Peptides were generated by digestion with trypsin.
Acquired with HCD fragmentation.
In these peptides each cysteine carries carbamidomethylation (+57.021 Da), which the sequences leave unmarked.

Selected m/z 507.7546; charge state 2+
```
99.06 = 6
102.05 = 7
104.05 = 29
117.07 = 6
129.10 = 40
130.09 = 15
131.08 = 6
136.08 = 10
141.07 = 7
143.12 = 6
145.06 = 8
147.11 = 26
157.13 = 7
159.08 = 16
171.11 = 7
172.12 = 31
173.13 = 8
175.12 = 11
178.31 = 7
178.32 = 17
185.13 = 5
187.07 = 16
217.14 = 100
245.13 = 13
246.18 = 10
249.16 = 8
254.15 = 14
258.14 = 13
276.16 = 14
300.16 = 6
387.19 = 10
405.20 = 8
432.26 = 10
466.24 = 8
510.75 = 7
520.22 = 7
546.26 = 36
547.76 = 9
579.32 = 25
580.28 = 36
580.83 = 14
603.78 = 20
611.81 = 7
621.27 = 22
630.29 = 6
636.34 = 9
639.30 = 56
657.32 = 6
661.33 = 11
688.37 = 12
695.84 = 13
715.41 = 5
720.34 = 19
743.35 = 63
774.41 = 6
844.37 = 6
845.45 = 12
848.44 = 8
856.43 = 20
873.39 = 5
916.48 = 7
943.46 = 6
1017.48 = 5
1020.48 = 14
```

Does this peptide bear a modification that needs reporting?
No, there is none to report.

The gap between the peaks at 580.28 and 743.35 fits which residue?
A gap of 163.07 fits tyrosine (Y), residue mass 163.06.

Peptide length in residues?
The peptide has 8 residues.

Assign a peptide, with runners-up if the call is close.
1. ASLYNYQR: 99%

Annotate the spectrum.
[(131.08, "a2+"), (136.08, "Y immonium"), (141.07, "b2-H2O+"), (159.08, "b2+"), (175.12, "y1+"), (254.15, "b3-H2O+"), (466.24, "y3+"), (580.28, "y4+"), (743.35, "y5+"), (856.43, "y6+"), (943.46, "y7+")]
Probable co-eluting peptide: GELKDGDEVFKER, 3+, precursor 507.92. Ions: b2+ 187.07, b3+ 300.16, y3+ 432.26, y4+ 579.32, b8+ 844.37